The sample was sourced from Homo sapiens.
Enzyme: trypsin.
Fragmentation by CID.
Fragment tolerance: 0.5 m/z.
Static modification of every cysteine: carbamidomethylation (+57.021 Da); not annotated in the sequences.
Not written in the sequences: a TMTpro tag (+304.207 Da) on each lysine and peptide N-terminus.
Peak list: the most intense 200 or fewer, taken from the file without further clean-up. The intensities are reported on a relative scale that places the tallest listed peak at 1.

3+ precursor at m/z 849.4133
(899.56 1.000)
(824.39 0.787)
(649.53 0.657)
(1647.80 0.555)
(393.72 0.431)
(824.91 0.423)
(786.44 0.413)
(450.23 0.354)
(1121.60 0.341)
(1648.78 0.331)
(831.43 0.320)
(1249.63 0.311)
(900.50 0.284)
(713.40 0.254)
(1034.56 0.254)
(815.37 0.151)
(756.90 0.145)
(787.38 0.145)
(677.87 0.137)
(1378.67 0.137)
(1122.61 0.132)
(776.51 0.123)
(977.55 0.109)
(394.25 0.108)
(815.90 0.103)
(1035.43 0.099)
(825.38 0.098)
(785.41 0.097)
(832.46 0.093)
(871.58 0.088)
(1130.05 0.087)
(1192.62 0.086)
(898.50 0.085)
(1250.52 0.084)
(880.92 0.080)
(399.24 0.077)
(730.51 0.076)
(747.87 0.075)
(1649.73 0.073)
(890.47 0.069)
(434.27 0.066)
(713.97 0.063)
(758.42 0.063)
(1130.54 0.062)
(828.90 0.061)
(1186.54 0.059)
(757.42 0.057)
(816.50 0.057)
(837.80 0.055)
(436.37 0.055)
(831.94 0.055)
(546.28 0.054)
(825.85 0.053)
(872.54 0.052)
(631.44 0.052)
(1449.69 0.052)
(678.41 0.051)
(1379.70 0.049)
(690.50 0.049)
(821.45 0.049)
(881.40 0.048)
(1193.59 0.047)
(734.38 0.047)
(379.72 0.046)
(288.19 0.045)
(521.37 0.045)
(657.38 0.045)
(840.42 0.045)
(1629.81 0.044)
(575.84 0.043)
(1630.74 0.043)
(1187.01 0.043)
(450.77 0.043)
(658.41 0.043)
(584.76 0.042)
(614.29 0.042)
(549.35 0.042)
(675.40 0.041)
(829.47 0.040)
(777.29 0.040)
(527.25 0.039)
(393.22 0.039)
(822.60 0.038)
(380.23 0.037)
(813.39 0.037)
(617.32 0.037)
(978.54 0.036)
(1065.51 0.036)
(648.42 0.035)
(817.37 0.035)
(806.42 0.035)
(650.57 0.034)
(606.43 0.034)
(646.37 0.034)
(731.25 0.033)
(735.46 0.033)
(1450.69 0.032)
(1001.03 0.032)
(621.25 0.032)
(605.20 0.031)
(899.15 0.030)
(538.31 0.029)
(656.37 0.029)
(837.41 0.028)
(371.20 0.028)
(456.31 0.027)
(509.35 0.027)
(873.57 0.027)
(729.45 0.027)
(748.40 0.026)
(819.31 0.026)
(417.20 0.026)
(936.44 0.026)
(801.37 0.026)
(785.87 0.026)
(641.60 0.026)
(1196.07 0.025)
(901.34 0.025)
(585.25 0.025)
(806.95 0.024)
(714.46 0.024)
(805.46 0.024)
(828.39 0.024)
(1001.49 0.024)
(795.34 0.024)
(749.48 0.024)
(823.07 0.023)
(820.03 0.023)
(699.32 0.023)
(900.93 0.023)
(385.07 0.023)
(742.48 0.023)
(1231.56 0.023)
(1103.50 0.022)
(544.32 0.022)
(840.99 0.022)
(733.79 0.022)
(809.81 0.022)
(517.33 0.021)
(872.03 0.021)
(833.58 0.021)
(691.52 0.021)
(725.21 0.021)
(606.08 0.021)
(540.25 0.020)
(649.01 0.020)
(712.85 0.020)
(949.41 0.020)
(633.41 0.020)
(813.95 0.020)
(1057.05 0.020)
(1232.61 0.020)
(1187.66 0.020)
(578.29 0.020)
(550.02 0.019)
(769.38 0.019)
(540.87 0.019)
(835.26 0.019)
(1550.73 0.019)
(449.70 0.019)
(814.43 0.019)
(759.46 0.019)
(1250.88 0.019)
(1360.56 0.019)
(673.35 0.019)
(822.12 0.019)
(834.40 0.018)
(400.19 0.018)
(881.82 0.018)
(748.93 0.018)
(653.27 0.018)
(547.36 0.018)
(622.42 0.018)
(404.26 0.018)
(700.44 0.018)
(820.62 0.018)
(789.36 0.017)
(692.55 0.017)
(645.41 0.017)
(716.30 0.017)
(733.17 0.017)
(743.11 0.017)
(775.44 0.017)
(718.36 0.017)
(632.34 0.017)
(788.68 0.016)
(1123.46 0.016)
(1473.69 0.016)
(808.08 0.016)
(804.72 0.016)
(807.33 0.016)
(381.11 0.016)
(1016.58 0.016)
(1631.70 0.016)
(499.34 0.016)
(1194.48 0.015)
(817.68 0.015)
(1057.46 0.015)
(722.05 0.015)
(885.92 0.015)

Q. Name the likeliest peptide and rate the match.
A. ESQHIPTAEGASGSNTEEEIR
Confidence: almost certain

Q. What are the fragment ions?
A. [(899.56, "b5"), (824.39, "y16^2"), (649.53, "b9^2 or b3"), (1647.80, "y16"), (393.72, "b4^2"), (786.44, "b4"), (450.23, "b5^2"), (1121.60, "y10"), (1648.78, "y16 M+1"), (1249.63, "y12"), (900.50, "b5 M+1"), (713.40, "b11^2"), (1034.56, "y9"), (815.37, "y16-H2O^2"), (756.90, "b12^2"), (787.38, "b4 M+1"), (677.87, "b10^2"), (1378.67, "y13"), (1122.61, "y10 M+1"), (776.51, "y6 or b13-H2O^2"), (977.55, "y8"), (1035.43, "y9 M+1"), (785.41, "b13^2"), (871.58, "a5"), (1130.05, "b19^2"), (1192.62, "y11"), (1250.52, "y12 M+1"), (890.47, "y7"), (434.27, "b1"), (546.28, "y4"), (631.44, "b3-H2O"), (1449.69, "y14"), (1379.70, "y13 M+1"), (1193.59, "y11 M+1"), (288.19, "y2"), (521.37, "b2"), (657.38, "y5-H2O"), (675.40, "y5"), (1450.69, "y14 M+1"), (1001.03, "b17^2"), (547.36, "y4 M+1"), (632.34, "b3-H2O M+1")]

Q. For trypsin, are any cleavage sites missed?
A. There are none.

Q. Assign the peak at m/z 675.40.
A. Ion y5 is the peak at m/z 675.40: the last 5 residues (EEEIR), charge 1+.

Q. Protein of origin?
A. KN motif and ankyrin repeat domain-containing protein 2 (KANK2, Q63ZY3), residues 567 to 587.

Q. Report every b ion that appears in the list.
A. b1, b2, b4, b5, b10, b11, b12, b13, b17 and b19.